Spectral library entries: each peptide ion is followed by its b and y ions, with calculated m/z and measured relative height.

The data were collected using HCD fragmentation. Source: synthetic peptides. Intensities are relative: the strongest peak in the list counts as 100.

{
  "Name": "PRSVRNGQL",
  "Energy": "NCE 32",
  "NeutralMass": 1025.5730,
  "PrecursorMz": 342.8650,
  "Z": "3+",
  "x": [127.5842, 132.1019, 171.1002, 254.1611, 298.6850, 341.1932, 355.7065, 384.2172, 431.2249, 448.2465, 710.4056, 767.4271],
  "I": [1, 24, 1, 13, 28, 7, 39, 100, 10, 42, 1, 5],
  "annotation": ["b2++", "y1+", "b3++", "b2+", "b5++", "b3+", "b6++", "b7++", "y4+", "b8++", "b6+", "b7+"]
}

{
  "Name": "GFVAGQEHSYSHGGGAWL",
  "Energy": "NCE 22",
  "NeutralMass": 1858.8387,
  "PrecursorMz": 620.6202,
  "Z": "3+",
  "x": [132.1019, 205.0972, 304.1656, 318.1812, 375.2027, 413.6957, 743.3289, 771.8397, 778.8475, 828.3817, 864.8793, 1034.4690, 1171.5280],
  "I": [19, 22, 15, 6, 6, 3, 41, 34, 100, 79, 42, 3, 3],
  "annotation": ["y1+", "b2+", "b3+", "y2+", "b4+", "b8++", "y14++", "b16++", "y15++", "y16++", "b17++", "y10+", "y11+"]
}

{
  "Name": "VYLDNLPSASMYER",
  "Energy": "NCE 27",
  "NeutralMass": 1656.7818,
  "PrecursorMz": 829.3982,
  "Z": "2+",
  "x": [175.1190, 263.1390, 304.1616, 376.2231, 467.2249, 470.7133, 491.2500, 598.2654, 605.2930, 685.2974, 718.3770, 756.3345, 843.3665, 940.4193, 1053.5034, 1060.5310, 1167.5463, 1282.5732, 1395.6573],
  "I": [2, 15, 2, 2, 1, 2, 2, 1, 4, 4, 9, 1, 2, 100, 8, 1, 8, 11, 6],
  "annotation": ["y1+", "b2+", "y2+", "b3+", "y3+", "y8++", "b4+", "y4+", "b5+", "y5+", "b6+", "y6+", "y7+", "y8+", "y9+", "b10+", "y10+", "y11+", "y12+"]
}

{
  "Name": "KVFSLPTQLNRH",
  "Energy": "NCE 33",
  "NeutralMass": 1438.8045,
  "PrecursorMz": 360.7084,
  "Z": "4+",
  "x": [156.0768, 213.6140, 228.1707, 270.1561, 289.1595, 312.1779, 334.1854, 375.2391, 384.7092, 426.2208, 433.2356, 451.2607, 462.2711, 533.2936, 539.3049, 575.3552, 667.3634, 768.4111],
  "I": [100, 1, 5, 1, 27, 7, 9, 7, 27, 24, 37, 1, 41, 7, 38, 4, 29, 31],
  "annotation": ["y1+", "y3++", "b2+", "y4++", "y7+++", "y2+", "y5++", "b3+", "y6++", "y3+", "y7++", "b8++", "b4+", "y9++", "y4+", "b5+", "y5+", "y6+"]
}

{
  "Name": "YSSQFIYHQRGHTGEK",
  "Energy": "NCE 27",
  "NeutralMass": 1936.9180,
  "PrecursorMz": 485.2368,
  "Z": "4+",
  "x": [147.1128, 251.1026, 333.1768, 350.5127, 392.7067, 404.8671, 434.2245, 442.5618, 456.7359, 491.5846, 525.2654, 534.2708, 563.2815, 571.2834, 592.2922, 606.7971, 613.2617, 663.3391, 736.8733, 800.9026],
  "I": [6, 14, 3, 2, 1, 5, 3, 2, 6, 14, 21, 10, 50, 1, 85, 55, 3, 39, 100, 19],
  "annotation": ["y1+", "b2+", "y3+", "y9+++", "y7++", "y10+++", "y4+", "y11+++", "y8++", "y12+++", "y9++", "y13+++", "y14+++", "y5+", "y15+++", "y10++", "b5+", "y11++", "y12++", "y13++"]
}

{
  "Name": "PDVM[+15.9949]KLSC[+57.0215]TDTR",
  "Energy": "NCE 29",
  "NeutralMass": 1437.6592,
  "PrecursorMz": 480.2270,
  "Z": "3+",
  "x": [175.1190, 213.0870, 276.1666, 294.1465, 312.1554, 326.6396, 350.6885, 391.1936, 394.2046, 474.2199, 490.7451, 492.2412, 564.2628, 582.2572, 587.2858, 613.7970, 652.2719, 671.3105, 739.3040, 852.3880],
  "I": [16, 27, 100, 3, 7, 3, 5, 3, 5, 38, 10, 16, 24, 32, 14, 27, 14, 56, 33, 14],
  "annotation": ["y1+", "b2+", "y2+", "b5++", "b3+", "y5++", "b6++", "y3+", "b7++", "b8++", "y8++", "y4+", "y9++", "b10++", "b5+", "y10++", "y5+", "y11++", "y6+", "y7+"]
}

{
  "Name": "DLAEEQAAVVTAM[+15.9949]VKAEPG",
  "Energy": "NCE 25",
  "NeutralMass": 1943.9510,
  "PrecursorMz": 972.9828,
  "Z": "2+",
  "x": [173.0921, 229.1183, 300.1554, 302.1347, 429.1980, 501.2667, 558.2406, 686.2991, 747.3705, 757.3363, 818.4077, 822.4191, 828.3734, 886.9404, 915.4693, 919.4553, 927.4418, 935.4667, 1018.5237, 1026.5103, 1117.5922, 1127.5579, 1188.6293],
  "I": [100, 14, 6, 5, 8, 14, 10, 12, 29, 25, 17, 16, 29, 24, 10, 30, 36, 16, 38, 14, 21, 8, 14],
  "annotation": ["y2+", "b2+", "b3+", "y3+", "b4+", "y5+", "b5+", "b6+", "y7+", "b7+", "y8+", "b16++", "b8+", "b17++", "y18++", "y9+", "b9+", "b18++", "y10+", "b10+", "y11+", "b11+", "y12+"]
}

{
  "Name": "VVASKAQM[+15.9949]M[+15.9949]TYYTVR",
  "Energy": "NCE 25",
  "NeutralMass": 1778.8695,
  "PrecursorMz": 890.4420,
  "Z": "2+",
  "x": [175.1190, 199.1441, 270.1812, 274.1874, 357.2133, 375.2350, 485.3082, 538.2984, 556.3453, 684.4039, 701.3617, 712.3391, 755.8550, 791.3736, 802.4094, 840.9078, 949.4448, 1096.4802, 1224.5388, 1295.5759, 1405.6490, 1423.6708],
  "I": [24, 18, 7, 5, 19, 8, 15, 19, 27, 9, 8, 36, 52, 100, 6, 21, 7, 19, 38, 76, 6, 8],
  "annotation": ["y1+", "b2+", "b3+", "y2+", "b4+", "y3+", "b5+", "y4+", "b6+", "b7+", "y5+", "y11++", "y12++", "y13++", "y6+", "y14++", "y7+", "y8+", "y9+", "y10+", "b12+", "y11+"]
}